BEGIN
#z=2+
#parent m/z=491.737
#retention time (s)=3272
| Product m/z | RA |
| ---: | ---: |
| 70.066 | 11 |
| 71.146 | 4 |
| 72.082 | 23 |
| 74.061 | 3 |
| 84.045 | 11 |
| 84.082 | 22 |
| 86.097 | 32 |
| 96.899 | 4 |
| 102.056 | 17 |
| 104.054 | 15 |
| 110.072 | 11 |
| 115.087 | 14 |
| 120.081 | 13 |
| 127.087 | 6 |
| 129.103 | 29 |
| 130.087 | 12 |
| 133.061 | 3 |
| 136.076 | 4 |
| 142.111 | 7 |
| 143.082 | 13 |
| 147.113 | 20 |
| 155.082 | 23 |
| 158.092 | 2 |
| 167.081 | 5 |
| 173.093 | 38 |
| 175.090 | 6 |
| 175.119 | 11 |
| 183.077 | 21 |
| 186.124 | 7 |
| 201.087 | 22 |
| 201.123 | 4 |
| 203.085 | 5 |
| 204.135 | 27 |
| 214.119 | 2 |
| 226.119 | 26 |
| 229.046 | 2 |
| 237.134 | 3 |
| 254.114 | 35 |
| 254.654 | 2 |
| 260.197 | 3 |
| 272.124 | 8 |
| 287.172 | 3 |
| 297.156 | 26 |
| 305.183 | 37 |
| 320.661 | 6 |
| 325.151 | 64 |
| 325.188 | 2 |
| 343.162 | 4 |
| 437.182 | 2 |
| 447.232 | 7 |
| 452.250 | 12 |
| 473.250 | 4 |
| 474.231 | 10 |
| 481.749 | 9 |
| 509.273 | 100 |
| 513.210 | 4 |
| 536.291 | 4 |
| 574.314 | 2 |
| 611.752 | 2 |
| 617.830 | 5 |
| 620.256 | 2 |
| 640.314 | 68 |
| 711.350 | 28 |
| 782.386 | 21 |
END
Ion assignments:
* 147.11 = y1 +K
* 204.14 = y2 +G
* 305.18 = y3 +T
* 452.25 = y4 +F
* 509.27 = y5 +G
* 640.31 = y6 +M
* 320.66 = y6++
* 711.35 = y7 +A
* 782.39 = y8 +A
* 201.09 = b2 +EA
* 272.12 = b3 +A
* 343.16 = b4 +A
* 129.10 = y1-H2O
* 130.09 = y1-NH3
* 186.12 = y2-H2O
* 287.17 = y3-H2O
* 183.08 = b2-H2O
* 254.11 = b3-H2O
* 325.15 = b4-H2O
* 513.21 = b6-H2O
* 102.06 = a1
* 173.09 = a2
* 115.09 = int(AA-CO)
* 143.08 = int(AA)
* 175.09 = int(AM-CO)
* 203.09 = int(AM)
* 214.12 = int(AAA)
* 74.06 = Imm-T
* 84.05 = Imm-E-H2O
* 84.08 = Imm-K-NH3
* 104.05 = Imm-M
* 120.08 = Imm-F
Likeliest peptide: EAAAMGFTGK [99%]
Chemical formula: C42H67N11O14S
Monoisotopic mass: 981.4590 Da
Measured neutral mass: 981.459 Da

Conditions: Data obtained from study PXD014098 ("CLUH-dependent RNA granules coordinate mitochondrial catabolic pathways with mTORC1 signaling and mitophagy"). The sample originates from Mus musculus. Enzyme: trypsin. Acquisition details: instrument Q Exactive, fragmentation HCD.